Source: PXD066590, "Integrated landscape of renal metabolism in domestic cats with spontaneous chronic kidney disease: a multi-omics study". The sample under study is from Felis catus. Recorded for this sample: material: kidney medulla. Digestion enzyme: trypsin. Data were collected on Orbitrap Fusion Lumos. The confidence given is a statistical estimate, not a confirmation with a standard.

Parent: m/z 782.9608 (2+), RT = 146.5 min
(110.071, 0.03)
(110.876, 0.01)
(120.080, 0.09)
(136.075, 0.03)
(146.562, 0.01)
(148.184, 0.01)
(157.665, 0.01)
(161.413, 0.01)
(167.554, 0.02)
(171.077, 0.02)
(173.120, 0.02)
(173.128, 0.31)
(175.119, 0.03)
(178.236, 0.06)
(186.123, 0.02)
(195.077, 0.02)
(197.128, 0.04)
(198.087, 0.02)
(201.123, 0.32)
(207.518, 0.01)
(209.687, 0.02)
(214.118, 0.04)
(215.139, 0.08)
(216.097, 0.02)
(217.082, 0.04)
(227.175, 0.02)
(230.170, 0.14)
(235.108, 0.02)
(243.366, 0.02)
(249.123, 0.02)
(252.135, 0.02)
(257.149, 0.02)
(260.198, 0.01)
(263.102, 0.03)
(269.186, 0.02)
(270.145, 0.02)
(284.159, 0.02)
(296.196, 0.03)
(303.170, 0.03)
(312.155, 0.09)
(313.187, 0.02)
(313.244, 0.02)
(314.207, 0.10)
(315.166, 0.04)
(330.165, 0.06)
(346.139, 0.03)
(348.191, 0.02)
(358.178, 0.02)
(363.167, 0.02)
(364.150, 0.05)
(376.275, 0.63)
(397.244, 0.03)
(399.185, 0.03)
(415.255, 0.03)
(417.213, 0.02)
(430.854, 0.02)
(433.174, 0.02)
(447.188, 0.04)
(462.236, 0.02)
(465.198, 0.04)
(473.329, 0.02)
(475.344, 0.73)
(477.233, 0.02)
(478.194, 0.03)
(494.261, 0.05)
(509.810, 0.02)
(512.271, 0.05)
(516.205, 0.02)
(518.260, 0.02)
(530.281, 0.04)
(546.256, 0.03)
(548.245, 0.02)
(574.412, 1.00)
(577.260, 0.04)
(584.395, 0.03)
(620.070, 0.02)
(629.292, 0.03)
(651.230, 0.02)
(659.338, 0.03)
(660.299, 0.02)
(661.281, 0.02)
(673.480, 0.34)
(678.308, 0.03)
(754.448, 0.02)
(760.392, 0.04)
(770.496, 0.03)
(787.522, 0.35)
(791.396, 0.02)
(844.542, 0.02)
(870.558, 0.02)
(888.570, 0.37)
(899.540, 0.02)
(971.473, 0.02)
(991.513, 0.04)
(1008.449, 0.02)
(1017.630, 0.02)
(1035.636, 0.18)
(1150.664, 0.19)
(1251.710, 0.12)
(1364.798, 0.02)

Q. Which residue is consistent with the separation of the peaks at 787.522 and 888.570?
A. The match is threonine (T): gap 101.048, residue mass 101.048.

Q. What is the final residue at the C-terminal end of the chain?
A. Lysine (K).

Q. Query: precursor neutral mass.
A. Mass (neutral) 1563.907 Da, computed as (m/z − 1.00728) × 2.

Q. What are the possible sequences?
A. {"SLLTDFTNVVVK(+229.16)": "high, 99%"}

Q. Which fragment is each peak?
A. {"imm. F": 120.08, "a(2)": 173.13, "int. NV-CO": 186.12, "int. LT-H2O": 197.13, "int. TN-H2O": 198.09, "b(2)": 201.12, "int. NV": 214.12, "int. LT": 215.14, "int. TN": 216.10, "int. TD": 217.08, "int. LL": 227.18, "intact tag": 230.17, "int. DF-CO": 235.11, "int. FT": 249.12, "int. DF": 263.10, "b(3)-H2O": 296.20, "int. LTD-H2O": 312.16, "int. NVV": 313.19, "b(3)": 314.21, "int. TNV": 315.17, "int. LTD": 330.17, "int. TDF-H2O": 346.14, "int. FTN": 363.17, "int. TDF": 364.15, "y(1)": 376.28, "b(4)-H2O": 397.24, "b(4)": 415.26, "int. FTNV": 462.24, "int. TDFT": 465.20, "y(2)": 475.34, "int. LTDF": 477.23, "int. DFTN": 478.19, "y(7)-NH3++": 509.81, "b(5)-H2O": 512.27, "b(5)": 530.28, "y(3)": 574.41, "b(6)-H2O": 659.34, "y(4)": 673.48, "b(7)-H2O": 760.39, "y(5)-NH3": 770.50, "y(5)": 787.52, "y(6)-H2O": 870.56, "y(6)": 888.57, "b(9)": 991.51, "y(7)-H2O": 1017.63, "y(7)": 1035.64, "y(8)": 1150.66, "y(9)": 1251.71, "y(10)": 1364.80}

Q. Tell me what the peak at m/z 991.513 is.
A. Peak at m/z 991.513, assigned b(9): the first 9 residues (SLLTDFTNV), charge 1+.

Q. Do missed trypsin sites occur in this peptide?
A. None.